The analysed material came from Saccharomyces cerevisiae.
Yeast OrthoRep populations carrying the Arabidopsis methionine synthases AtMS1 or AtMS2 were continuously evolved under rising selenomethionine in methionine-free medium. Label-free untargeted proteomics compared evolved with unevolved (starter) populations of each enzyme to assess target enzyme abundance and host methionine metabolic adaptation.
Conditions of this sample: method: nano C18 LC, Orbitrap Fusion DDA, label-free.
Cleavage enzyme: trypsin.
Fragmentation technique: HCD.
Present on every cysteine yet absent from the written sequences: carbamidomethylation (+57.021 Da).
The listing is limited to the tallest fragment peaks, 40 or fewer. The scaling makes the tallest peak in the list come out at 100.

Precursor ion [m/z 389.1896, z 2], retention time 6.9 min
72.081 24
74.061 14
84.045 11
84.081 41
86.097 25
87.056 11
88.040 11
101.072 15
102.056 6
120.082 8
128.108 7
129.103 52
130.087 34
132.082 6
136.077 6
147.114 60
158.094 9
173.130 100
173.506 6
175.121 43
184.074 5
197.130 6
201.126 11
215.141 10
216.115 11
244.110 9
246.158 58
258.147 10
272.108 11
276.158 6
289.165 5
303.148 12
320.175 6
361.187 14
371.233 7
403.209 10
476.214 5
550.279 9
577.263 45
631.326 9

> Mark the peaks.
175.121 y1, 246.158 y2, 361.187 y3, 476.214 y4, 577.263 y5, 201.126 b2, 158.094 y1-NH3, 74.061 a1, 173.130 a2, 72.081 imm(V), 88.040 imm(D)

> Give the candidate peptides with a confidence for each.
TVTDDAR
Confidence: high, 90%